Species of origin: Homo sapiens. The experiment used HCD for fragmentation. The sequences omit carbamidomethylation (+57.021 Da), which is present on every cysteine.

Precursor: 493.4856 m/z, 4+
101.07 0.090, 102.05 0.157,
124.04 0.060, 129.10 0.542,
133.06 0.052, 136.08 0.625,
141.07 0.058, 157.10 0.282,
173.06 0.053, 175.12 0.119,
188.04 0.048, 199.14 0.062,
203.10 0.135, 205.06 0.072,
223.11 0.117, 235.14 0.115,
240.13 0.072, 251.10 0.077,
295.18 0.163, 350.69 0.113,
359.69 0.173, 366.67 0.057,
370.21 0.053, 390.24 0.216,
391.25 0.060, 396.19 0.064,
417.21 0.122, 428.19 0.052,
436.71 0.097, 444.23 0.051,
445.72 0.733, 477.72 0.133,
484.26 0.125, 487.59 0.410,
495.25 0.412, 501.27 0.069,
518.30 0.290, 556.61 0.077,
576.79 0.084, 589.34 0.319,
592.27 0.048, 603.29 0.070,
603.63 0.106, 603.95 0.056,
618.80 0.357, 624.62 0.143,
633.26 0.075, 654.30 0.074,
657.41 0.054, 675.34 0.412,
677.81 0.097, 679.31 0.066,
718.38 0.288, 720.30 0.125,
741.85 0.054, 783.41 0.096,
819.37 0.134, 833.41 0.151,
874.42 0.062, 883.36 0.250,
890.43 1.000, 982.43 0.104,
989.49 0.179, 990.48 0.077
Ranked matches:
- VGM(ox)GQKDSYVGDEAQSKR (very strong)
Molecular formula: C80H131N25O31S; Theoretical neutral mass: 1969.9164 Da; Precursor error: -1.6 ppm; Explained intensity: 68%; Bond coverage: 15 of 17; Precursor neutral mass: 1969.913 Da
Fragment ions: {"y_8": 890.43, "y_8^2": 445.72, "imm(Y)": 136.08, "a_2": 129.10, "y_9^2": 495.25, "y_5": 589.34, "y_4": 518.30, "y_6": 718.38, "b_2": 157.10, "y_3": 390.24, "y_9": 989.49, "y_6^2": 359.69, "y_5^2": 295.18, "imm(E)": 102.05, "y_7": 833.41, "y_17^3": 624.62, "b_8": 819.37, "y_7^2": 417.21, "y_1": 175.12, "int(SY-CO)": 223.11, "y_6-H2O^2": 350.69, "b_9": 982.43, "y_12^2": 677.81, "y_8-H2O^2": 436.71, "imm(Q)": 101.07, "y_10^2": 576.79, "int(SY)": 251.10, "y_15^3": 556.61, "y_6^3": 240.13, "int(GM(ox))": 205.06, "y_4-NH3": 501.27, "b_7^2": 366.67, "y_13^2": 741.85, "int(GD)": 173.06}